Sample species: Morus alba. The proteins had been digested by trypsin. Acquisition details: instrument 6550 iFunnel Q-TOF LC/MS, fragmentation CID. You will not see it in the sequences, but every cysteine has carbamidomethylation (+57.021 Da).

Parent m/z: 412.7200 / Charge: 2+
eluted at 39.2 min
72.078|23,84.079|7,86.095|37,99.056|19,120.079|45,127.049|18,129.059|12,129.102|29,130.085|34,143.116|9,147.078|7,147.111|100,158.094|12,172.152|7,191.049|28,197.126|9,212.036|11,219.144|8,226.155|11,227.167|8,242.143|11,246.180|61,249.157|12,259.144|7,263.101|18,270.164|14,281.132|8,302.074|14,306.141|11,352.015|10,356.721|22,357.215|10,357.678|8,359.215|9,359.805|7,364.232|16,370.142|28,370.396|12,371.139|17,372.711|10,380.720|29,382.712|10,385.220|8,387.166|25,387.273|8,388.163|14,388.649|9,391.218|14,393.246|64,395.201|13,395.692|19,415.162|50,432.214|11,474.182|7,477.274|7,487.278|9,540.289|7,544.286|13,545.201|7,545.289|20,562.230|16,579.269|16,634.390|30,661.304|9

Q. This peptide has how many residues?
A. The peptide is 7 residues long.

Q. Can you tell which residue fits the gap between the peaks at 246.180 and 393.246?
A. The gap equals 147.066 and corresponds to phenylalanine (F), which has a residue mass of 147.068.

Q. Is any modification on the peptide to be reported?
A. Affirmative: oxidation on M1.

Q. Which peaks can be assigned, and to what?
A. {"y1 +K": 147.111, "y2 +V": 246.180, "y3 +F": 393.246, "b5": 579.269, "y1-18": 129.102, "y1-17": 130.085, "b4-17": 415.162, "b5-17": 562.230, "b6-17": 661.304, "precursor-64^2": 380.720, "immonium V": 72.078, "immonium L/I": 86.095, "immonium F": 120.079}

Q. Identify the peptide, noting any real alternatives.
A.
- M(ox)GNLFVK (fairly high, 85%)
- other (very low, 15%)

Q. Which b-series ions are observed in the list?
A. b5.

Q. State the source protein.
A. Vacuolar protein sorting-associated protein 20-1-like protein (L484_014959, W9SI72, Morus notabilis), residues 1 to 7.